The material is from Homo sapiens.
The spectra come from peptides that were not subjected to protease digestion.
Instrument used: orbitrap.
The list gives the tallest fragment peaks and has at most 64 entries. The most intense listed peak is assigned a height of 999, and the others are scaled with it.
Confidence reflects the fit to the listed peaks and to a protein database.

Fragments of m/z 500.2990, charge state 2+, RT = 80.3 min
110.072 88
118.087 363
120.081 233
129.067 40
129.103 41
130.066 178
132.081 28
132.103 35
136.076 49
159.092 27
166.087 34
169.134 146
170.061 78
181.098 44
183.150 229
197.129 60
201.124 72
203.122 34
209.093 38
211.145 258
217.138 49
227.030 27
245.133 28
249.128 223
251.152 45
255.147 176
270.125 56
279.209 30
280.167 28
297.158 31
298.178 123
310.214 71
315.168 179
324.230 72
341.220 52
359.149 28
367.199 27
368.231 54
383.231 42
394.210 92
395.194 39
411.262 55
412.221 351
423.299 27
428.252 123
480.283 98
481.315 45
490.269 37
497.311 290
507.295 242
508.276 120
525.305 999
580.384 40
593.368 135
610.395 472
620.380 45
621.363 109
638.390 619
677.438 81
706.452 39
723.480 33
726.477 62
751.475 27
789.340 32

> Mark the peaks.
118.09 -> y(1), 183.15 -> a(2), 201.12 -> internal IS, 211.15 -> b(2), 217.14 -> internal LM-CO, 245.13 -> internal LM, 249.13 -> y(2), 280.17 -> internal PIS-H2O, 297.16 -> internal ISN-H2O, 298.18 -> internal PIS, 315.17 -> internal ISN, 324.23 -> b(3), 341.22 -> internal NIL, 411.26 -> b(4), 412.22 -> internal PISN, 428.25 -> internal ISNI, 497.31 -> a(5), 507.30 -> b(5)-H2O, 508.28 -> b(5)-NH3, 525.31 -> b(5), 610.40 -> a(6), 620.38 -> b(6)-H2O, 621.36 -> b(6)-NH3, 638.39 -> b(6), 723.48 -> a(7), 751.48 -> b(7)

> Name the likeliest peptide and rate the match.
IPISNILMV - 99%

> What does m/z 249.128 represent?
m/z 249.128 = y(2); the last 2 residues (MV), charge 1+.

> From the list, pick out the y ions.
y1 and y2.

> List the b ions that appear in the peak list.
b2, b3, b4, b5, b6 and b7.

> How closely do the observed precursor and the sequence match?
The computed m/z is 500.2990; the error is therefore 0.0 ppm.